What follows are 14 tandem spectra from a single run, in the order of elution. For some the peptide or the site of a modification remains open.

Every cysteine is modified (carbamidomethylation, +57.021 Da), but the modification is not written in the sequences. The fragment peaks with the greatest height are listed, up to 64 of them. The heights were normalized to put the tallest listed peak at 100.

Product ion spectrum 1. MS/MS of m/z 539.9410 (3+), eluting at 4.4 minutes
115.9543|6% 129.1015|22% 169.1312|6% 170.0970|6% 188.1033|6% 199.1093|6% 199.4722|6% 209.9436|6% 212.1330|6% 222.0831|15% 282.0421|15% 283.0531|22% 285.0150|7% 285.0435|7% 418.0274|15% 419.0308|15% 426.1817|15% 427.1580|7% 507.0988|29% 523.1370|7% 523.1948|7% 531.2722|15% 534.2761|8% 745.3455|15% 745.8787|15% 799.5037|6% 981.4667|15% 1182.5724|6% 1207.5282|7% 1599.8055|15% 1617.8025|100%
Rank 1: KVSGHQDTTLDSTTK (fairly confident)
Modifications: none | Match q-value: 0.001
Assignments:
m/z 129.1015: y1-H2O
m/z 534.2761: b10++
m/z 745.3455: y14++
m/z 981.4667: y9
m/z 1182.5724: b11
m/z 1617.8025: p

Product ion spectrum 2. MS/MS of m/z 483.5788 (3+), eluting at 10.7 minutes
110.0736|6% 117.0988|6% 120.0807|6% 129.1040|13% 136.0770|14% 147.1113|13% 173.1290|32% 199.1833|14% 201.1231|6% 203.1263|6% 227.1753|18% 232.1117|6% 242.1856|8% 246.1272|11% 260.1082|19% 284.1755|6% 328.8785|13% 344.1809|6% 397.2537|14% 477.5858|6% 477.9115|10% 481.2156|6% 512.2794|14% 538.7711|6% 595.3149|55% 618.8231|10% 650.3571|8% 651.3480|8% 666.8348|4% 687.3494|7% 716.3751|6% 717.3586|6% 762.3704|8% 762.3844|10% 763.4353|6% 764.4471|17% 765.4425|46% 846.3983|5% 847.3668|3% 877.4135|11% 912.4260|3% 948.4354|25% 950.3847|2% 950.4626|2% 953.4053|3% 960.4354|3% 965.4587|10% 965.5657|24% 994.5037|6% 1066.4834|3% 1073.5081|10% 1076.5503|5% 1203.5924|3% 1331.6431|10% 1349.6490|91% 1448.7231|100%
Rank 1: VCLKADSYDLHK (confident)
Modifications: only the fixed ones | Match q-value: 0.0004
Assignments:
m/z 110.0736: immonium H
m/z 129.1040: y1-H2O
m/z 136.0770: immonium Y
m/z 147.1113: y1
m/z 232.1117: a2
m/z 242.1856: internal LK
m/z 260.1082: b2
m/z 284.1755: y2
m/z 344.1809: b6++
m/z 397.2537: y3
m/z 477.9115: p-NH3+++
m/z 512.2794: y4
m/z 538.7711: y9++
m/z 595.3149: y10++
m/z 687.3494: b6
m/z 762.3844: y6
m/z 877.4135: y7
m/z 948.4354: y8
m/z 1076.5503: y9
m/z 1331.6431: y11-H2O
m/z 1349.6490: y11
m/z 1448.7231: p

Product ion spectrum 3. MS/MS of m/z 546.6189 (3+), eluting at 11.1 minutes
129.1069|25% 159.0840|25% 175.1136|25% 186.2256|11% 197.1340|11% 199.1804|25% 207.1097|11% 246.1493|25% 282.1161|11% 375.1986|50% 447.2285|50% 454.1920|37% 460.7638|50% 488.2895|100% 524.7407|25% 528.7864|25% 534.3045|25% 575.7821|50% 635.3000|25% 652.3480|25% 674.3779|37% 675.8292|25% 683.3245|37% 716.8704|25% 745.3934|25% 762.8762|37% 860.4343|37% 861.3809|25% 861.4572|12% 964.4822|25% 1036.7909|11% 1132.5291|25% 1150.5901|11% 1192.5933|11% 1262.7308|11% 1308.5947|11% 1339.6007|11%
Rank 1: IVKHENGDAWIEAR (fairly confident)
Modifications: none | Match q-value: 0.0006
Assignments:
m/z 375.1986: y3
m/z 447.2285: b8++
m/z 488.2895: y4
m/z 575.7821: b10++
m/z 745.3934: y6
m/z 762.8762: y13++
m/z 860.4343: y7
m/z 964.4822: b9

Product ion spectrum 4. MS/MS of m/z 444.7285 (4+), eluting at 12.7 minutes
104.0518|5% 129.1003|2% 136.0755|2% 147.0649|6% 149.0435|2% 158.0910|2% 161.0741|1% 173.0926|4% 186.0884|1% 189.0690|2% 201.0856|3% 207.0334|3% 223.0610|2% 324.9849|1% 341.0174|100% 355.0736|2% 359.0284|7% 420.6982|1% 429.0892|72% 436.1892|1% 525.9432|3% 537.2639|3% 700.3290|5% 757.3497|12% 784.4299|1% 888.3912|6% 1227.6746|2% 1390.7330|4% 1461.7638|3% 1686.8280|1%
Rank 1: AENAYDSIKHSSLVNK (fairly confident)
Modifications: none | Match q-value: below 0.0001
Assignments:
m/z 136.0755: immonium Y
m/z 173.0926: a2
m/z 201.0856: b2
m/z 525.9432: y14+++
m/z 700.3290: b13-NH3++
m/z 784.4299: y7
m/z 1227.6746: y11
m/z 1390.7330: y12
m/z 1461.7638: y13
m/z 1686.8280: y15-H2O

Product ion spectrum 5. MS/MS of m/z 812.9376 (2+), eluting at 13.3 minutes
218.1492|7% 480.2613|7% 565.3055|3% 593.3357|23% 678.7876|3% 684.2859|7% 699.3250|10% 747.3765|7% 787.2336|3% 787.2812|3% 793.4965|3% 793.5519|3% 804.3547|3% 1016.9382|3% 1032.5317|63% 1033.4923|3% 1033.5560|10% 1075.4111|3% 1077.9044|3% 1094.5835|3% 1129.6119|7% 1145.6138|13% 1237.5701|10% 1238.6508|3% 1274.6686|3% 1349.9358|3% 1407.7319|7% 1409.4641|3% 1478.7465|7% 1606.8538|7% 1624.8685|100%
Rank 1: LTQHIPKPTFEDAK (fairly confident)
Modifications: none | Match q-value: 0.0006
Assignments:
m/z 218.1492: y2
m/z 480.2613: b4
m/z 593.3357: b5
m/z 747.3765: y13-H2O++
m/z 1032.5317: y9
m/z 1145.6138: y10
m/z 1274.6686: b11-H2O
m/z 1407.7319: b12
m/z 1478.7465: b13
m/z 1624.8685: p

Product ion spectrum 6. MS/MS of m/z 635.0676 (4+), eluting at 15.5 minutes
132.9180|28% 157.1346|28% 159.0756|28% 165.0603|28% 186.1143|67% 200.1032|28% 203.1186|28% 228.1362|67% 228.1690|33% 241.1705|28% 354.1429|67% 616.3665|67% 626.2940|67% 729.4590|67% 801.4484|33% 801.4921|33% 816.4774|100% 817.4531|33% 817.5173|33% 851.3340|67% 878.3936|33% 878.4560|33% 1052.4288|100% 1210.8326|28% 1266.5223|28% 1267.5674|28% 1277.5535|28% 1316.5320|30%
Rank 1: INVPEHESEQSQNQTSITITGPK (tentative)
Assignments:
m/z 228.1362: b2
m/z 354.1429: internal HES
m/z 616.3665: y6
m/z 729.4590: y7
m/z 816.4774: y8

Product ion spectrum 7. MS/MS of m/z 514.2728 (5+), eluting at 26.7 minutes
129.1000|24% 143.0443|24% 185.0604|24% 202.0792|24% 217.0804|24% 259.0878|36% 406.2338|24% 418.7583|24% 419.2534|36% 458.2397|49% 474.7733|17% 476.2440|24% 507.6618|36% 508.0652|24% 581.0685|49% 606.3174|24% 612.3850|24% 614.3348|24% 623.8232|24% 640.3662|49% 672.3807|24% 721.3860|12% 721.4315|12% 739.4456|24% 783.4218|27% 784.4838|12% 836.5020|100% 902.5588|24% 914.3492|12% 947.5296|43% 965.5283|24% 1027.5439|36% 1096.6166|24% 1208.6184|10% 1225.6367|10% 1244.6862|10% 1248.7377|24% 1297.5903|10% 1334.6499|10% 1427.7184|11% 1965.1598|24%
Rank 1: NDEEDAKEKLFALVEPVHVASVK (fairly confident)
Modifications: none | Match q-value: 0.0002
Assignments:
m/z 202.0792: a2
m/z 418.7583: y8++
m/z 640.3662: y6
m/z 721.4315: y7-H2O
m/z 739.4456: y7
m/z 836.5020: y8
m/z 914.3492: b8-NH3
m/z 947.5296: y9-H2O
m/z 965.5283: y9
m/z 1096.6166: y20-NH3++
m/z 1248.7377: y12
m/z 1965.1598: y18

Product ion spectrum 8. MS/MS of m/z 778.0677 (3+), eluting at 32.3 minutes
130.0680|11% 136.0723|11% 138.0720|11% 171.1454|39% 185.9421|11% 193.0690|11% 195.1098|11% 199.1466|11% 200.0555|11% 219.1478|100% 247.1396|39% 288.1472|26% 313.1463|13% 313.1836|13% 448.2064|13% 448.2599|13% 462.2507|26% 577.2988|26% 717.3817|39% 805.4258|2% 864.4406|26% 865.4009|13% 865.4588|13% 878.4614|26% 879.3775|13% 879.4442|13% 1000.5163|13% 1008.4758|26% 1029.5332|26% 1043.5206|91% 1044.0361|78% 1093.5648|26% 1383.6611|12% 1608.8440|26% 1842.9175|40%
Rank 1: FVSGVSFEPSKFGVFAADAIEK (fairly confident)
Modifications: none | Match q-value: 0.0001
Assignments:
m/z 130.0680: y2-NH3++
m/z 219.1478: a2
m/z 247.1396: b2
m/z 577.2988: b6
m/z 717.3817: y7
m/z 864.4406: y8
m/z 878.4614: y16++
m/z 879.4442: b17++
m/z 1043.5206: y20++
m/z 1093.5648: b21++
m/z 1608.8440: y15
m/z 1842.9175: y17

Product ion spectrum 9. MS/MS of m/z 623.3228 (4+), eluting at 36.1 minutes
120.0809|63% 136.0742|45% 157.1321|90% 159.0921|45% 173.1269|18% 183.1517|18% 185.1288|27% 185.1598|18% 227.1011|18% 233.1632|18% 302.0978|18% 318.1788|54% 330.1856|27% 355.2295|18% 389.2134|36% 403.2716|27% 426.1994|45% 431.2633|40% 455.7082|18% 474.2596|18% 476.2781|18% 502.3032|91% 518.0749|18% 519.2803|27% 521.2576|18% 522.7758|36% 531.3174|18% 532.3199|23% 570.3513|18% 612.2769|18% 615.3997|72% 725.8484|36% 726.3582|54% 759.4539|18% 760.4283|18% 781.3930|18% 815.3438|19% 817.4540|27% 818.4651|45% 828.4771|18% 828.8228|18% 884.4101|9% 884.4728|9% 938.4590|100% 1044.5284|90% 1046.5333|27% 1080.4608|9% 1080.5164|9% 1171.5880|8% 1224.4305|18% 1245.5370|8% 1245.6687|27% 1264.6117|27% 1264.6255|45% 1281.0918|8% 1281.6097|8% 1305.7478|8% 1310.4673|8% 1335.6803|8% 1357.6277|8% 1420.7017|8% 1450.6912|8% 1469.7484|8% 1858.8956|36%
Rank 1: AIFGLIPAEQWGYPEWIDKEK (fairly confident)
Modifications: none | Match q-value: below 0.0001
Assignments:
m/z 120.0809: immonium F
m/z 136.0742: immonium Y
m/z 157.1321: a2
m/z 159.0921: immonium W
m/z 185.1288: b2
m/z 227.1011: internal PE
m/z 389.2134: b4
m/z 426.1994: internal PAEQ
m/z 431.2633: internal IFGL
m/z 502.3032: b5
m/z 519.2803: y4
m/z 522.7758: y8++
m/z 612.2769: internal PAEQW
m/z 725.8484: y11++
m/z 938.4590: y15++
m/z 1044.5284: y8
m/z 1264.6255: y10
m/z 1450.6912: y11
m/z 1858.8956: b16

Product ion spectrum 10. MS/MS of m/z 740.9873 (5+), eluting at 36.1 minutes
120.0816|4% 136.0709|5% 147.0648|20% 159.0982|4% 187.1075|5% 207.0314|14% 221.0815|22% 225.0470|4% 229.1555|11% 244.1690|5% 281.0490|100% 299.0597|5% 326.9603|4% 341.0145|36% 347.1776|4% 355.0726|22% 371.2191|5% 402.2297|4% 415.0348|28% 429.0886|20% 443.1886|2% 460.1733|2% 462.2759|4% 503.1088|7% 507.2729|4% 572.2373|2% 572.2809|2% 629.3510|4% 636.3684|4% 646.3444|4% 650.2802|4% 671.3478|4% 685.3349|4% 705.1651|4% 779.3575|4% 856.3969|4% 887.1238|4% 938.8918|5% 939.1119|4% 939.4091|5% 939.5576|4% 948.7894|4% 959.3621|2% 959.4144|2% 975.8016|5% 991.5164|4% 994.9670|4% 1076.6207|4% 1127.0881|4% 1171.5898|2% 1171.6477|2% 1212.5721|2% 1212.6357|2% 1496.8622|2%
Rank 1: SVLAQFLVDAGIRPVSIASYNHLGNNDGYNLSAPK (tentative)
Assignments:
m/z 120.0816: immonium F
m/z 187.1075: b2
m/z 244.1690: y2
m/z 371.2191: b4
m/z 402.2297: y4
m/z 629.3510: y6
m/z 646.3444: b6
m/z 959.4144: y18-NH3++

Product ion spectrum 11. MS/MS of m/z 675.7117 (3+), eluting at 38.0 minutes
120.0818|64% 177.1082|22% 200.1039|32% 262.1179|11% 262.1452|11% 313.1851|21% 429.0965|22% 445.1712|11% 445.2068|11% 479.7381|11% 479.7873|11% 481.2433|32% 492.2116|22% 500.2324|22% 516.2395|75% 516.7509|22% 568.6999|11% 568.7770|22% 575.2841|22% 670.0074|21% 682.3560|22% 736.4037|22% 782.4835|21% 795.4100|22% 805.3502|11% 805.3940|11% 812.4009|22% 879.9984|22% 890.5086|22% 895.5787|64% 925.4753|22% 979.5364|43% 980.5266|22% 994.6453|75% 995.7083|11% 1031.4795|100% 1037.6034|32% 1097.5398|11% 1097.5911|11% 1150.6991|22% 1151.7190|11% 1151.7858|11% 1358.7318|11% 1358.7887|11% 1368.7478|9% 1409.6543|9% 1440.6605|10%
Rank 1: KLGALIWLVPEDIIECR (fairly confident)
Modifications: only the fixed ones | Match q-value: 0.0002
Assignments:
m/z 516.2395: y8++
m/z 782.4835: b7
m/z 805.3940: y6
m/z 895.5787: b8
m/z 994.6453: b9
m/z 1031.4795: y8

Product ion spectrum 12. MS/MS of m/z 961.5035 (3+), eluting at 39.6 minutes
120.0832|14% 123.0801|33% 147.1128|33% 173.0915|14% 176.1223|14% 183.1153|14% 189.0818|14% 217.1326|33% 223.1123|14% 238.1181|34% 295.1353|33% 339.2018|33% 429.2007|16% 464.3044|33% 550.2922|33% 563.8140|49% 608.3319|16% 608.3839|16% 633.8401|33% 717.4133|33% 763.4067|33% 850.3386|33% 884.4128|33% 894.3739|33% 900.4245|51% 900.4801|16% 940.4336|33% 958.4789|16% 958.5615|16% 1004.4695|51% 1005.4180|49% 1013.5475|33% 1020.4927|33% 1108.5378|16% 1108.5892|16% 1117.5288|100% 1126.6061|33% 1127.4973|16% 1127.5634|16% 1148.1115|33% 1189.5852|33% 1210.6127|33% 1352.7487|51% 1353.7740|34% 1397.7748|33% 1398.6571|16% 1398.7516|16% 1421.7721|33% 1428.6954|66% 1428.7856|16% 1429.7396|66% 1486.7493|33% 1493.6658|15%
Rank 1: QVVSTEGAGALLTGLGPTILGYSM[Oxidation]QGAFK (fairly confident)
Modifications: oxidation on M24 | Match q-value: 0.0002
Assignments:
m/z 120.0832: immonium F
m/z 147.1128: y1
m/z 183.1153: y3++
m/z 550.2922: y5
m/z 900.4245: b10
m/z 1004.4695: y9
m/z 1108.5892: b12-H2O
m/z 1117.5288: y10
m/z 1126.6061: b12
m/z 1210.6127: b13-NH3
m/z 1397.7748: b15
m/z 1428.6954: y13

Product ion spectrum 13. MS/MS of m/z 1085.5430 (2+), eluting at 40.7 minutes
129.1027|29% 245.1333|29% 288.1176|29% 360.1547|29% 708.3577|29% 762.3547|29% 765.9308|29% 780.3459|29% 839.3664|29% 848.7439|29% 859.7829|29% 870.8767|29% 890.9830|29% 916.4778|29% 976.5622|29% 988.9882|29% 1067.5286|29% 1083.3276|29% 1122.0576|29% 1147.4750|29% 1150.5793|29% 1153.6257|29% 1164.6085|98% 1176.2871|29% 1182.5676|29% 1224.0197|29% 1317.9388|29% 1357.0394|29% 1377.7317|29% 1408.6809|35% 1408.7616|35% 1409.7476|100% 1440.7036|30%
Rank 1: MLDSITTPFPECIEYLLK (tentative)
Assignments:
m/z 129.1027: y1-H2O
m/z 245.1333: b2
m/z 360.1547: b3
m/z 1067.5286: y8
m/z 1164.6085: y9

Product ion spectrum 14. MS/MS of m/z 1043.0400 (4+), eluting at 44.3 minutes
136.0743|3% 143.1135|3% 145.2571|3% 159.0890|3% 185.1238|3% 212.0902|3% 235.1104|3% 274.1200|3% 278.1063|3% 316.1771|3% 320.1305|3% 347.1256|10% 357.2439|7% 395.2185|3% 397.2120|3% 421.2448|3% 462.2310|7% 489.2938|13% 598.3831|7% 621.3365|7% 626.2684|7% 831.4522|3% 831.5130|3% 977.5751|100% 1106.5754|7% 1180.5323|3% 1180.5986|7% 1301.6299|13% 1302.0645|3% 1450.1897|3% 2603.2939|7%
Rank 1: SENWHDLLKPVITFSSVEEFWGIYNSIPPANQLPLK (tentative)
Assignments:
m/z 136.0743: immonium Y
m/z 159.0890: immonium W
m/z 357.2439: y3
m/z 489.2938: y9++
m/z 598.3831: y5
m/z 621.3365: internal PPANQL
m/z 977.5751: y9
m/z 1301.6299: b22++

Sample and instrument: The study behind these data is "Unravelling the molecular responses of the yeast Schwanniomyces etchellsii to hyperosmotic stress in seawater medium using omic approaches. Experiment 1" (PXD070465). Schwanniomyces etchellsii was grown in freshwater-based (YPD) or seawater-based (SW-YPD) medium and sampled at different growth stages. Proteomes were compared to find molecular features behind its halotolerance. The proteins had been digested by trypsin. For these measurements the instrument was TripleTOF 6600+.